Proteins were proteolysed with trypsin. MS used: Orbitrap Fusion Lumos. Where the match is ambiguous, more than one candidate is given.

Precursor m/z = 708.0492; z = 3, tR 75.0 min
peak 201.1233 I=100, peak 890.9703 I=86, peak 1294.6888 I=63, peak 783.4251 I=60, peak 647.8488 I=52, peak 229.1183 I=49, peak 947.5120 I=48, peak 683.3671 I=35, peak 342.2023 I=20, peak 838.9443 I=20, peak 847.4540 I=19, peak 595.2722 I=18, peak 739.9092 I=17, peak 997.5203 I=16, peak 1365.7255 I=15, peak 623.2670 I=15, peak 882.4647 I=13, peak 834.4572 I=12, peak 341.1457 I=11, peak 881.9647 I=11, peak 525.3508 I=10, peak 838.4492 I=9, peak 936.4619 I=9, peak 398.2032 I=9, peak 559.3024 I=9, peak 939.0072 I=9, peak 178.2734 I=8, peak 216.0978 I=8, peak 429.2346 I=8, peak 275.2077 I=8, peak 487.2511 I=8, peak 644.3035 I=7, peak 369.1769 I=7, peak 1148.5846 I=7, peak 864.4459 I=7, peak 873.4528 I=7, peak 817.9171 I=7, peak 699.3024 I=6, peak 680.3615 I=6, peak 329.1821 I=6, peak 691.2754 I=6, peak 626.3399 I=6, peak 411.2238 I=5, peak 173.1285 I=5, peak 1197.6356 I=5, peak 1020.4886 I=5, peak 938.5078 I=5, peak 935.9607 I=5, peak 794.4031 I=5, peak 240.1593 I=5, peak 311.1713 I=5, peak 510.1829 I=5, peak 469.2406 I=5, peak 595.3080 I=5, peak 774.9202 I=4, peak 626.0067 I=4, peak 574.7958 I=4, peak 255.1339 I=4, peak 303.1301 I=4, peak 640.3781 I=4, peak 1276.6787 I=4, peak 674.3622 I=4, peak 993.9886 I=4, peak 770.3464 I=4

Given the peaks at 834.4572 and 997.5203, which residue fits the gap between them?
The interval measures 163.0631 and matches tyrosine (Y), residue mass 163.0633.

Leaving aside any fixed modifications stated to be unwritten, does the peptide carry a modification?
Modifications to report: none.

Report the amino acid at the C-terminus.
Lysine, written K.

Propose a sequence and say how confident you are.
DILSQSLAPSIYGHDHIKK, confident

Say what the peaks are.
201.1233 a2
890.9703 y16^2
1294.6888 y11
783.4251 y14^2
647.8488 y11^2
229.1183 b2
947.5120 y17^2
683.3671 y12^2
342.2023 b3
838.9443 y15-NH3^2
847.4540 y15^2
739.9092 y13^2
997.5203 y8
1365.7255 y12
882.4647 y16-NH3^2
834.4572 y7
881.9647 y16-H2O^2
525.3508 y4
838.4492 y15-H2O^2
939.0072 y17-NH3^2
216.0978 int(SQ)
429.2346 b4
275.2077 y2
329.1821 int(LSQ)
411.2238 b4-H2O
1197.6356 y10
938.5078 y17-H2O^2
311.1713 int(LSQ-H2O)
303.1301 int(SQS)
640.3781 y5
1276.6787 y11-H2O
674.3622 y12-H2O^2

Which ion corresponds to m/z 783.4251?
The ion at m/z 783.4251 is y14^2, corresponding to the last 14 residues (SLAPSIYGHDHIKK), charge 2+.

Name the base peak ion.
Peak at m/z 201.1233, assigned a2: the first 2 residues (DI), charge 1+, minus CO.